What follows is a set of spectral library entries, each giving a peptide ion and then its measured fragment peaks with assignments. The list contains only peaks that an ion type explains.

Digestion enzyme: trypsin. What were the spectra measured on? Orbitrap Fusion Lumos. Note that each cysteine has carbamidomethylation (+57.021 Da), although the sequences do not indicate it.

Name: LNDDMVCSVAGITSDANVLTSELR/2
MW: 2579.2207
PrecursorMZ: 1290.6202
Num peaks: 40
175.116 68 y(1)
228.134 31 b(2)
230.076 29 ND internal
247.074 33 DM internal
288.202 109 y(2)
343.161 26 b(3)
345.103 112 NDD internal
346.143 27 DMV internal
362.102 53 DDM internal
441.163 28 b(4)-17
458.187 122 b(4)
461.171 34 DDMV internal
476.144 106 NDDM internal
504.277 64 y(4)
571.222 25 b(5)-18
589.230 56 b(5)
605.326 129 y(5)
660.298 30 a(6)
670.274 22 b(6)-18
688.292 53 b(6)
718.410 175 y(6)
817.474 35 y(7)
914.500 29 y(8)-17
931.514 104 y(8)
1002.558 529 y(9)
1117.591 111 y(10)
1204.615 235 y(11)
1287.677 32 y(12)-18
1288.635 25 y(12)-17
1305.667 806 y(12)
1418.755 152 y(13)
1457.760 62 y(14)-18
1475.774 537 y(14)
1528.811 32 y(15)-18
1529.786 43 y(15)-17
1546.814 999 y(15)
1645.882 293 y(16)
1732.926 198 y(17)
1874.918 35 y(18)-18
1892.952 541 y(18)
Match confidence: firm, 99%

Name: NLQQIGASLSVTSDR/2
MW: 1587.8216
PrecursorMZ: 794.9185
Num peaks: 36
175.119 128 y(1)
200.139 155 a(2)
214.155 12 LQ-28 internal
228.134 81 b(2)
242.150 31 LQ internal
257.124 89 QQ internal
273.119 11 y(2)-17
290.148 15 y(2)
338.184 22 b(3)-18
339.166 45 b(3)-17
356.193 155 b(3)
370.209 31 LQQ internal
377.179 25 y(3)
461.199 27 y(4)-17
466.244 13 b(4)-18
467.226 32 b(4)-17
478.226 67 y(4)
484.251 66 b(4)
577.293 36 y(5)
580.309 16 b(5)-17
664.326 139 y(6)
777.406 90 y(7)
846.434 15 y(8)-18
864.443 211 y(8)
935.476 121 y(9)
974.490 46 y(10)-18
975.480 29 y(10)-17
992.499 999 y(10)
1087.576 21 y(11)-18
1105.582 458 y(11)
1215.629 42 y(12)-18
1216.618 90 y(12)-17
1233.638 325 y(12)
1343.680 91 y(13)-18
1344.667 66 y(13)-17
1361.700 89 y(13)
Match confidence: firm, 99%

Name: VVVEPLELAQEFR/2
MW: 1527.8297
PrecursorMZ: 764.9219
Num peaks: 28
171.149 163 a(2)
175.119 28 y(1)
183.149 56 PL-28 internal
199.144 259 b(2)
201.124 30 VE-28 internal
211.144 39 PL internal
229.119 55 VE internal
243.134 21 LE internal
298.213 61 b(3)
322.188 59 y(2)
328.187 28 VVE internal
340.187 63 EPL internal
427.255 18 b(4)
451.226 37 y(3)
453.271 28 PLEL internal
524.309 16 b(5)
579.289 40 y(4)
650.326 110 y(5)
652.367 10 PLELAQ internal
874.447 20 y(7)-18
892.450 194 y(7)
1005.536 117 y(8)
1084.576 22 y(9)-18
1085.568 33 y(9)-17
1102.590 999 y(9)
1213.623 56 y(10)-18
1231.636 200 y(10)
1330.705 235 y(11)
Match confidence: firm, 99%

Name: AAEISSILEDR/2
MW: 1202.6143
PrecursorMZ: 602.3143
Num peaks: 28
115.086 95 a(2)
143.082 256 b(2)
173.128 13 IS-28 internal
175.119 117 y(1)
201.087 45 AE internal
201.124 23 IS internal
215.139 72 EI-28 internal
225.124 11 EI-18 internal
243.134 23 EI internal
270.145 25 ISS-18 internal
272.125 286 b(3)
288.156 19 ISS internal
290.146 82 y(2)
357.214 28 a(4)
385.209 22 b(4)
419.189 67 y(3)
515.246 22 y(4)-17
532.272 188 y(4)
645.357 114 y(5)
714.375 11 y(6)-18
732.389 289 y(6)
801.410 41 y(7)-18
819.421 999 y(7)
932.504 399 y(8)
1043.542 31 y(9)-18
1044.528 14 y(9)-17
1061.548 123 y(9)
1132.583 13 y(10)
Match confidence: firm, 99%

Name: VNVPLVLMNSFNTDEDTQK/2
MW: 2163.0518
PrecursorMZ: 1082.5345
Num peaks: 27
183.148 406 PL-28 internal
185.166 97 LV-28 internal
186.123 111 a(2)
197.091 145 b(2)-17
197.128 83 VP internal
211.144 900 PL internal
213.159 100 LV internal
214.118 999 b(2)
258.143 102 y(2)-17
310.213 813 VPL internal
311.171 96 NVP internal
313.187 159 b(3)
376.219 224 y(3)
423.297 333 PLVL internal
424.258 92 NVPL internal
491.243 183 y(4)
506.296 150 b(5)-17
620.286 403 y(5)
735.307 227 y(6)
836.361 292 y(7)
950.409 366 y(8)
1097.469 220 y(9)
1184.504 367 y(10)
1298.553 456 y(11)
1429.592 656 y(12)
1542.667 634 y(13)
1641.724 282 y(14)
Match confidence: firm, 99%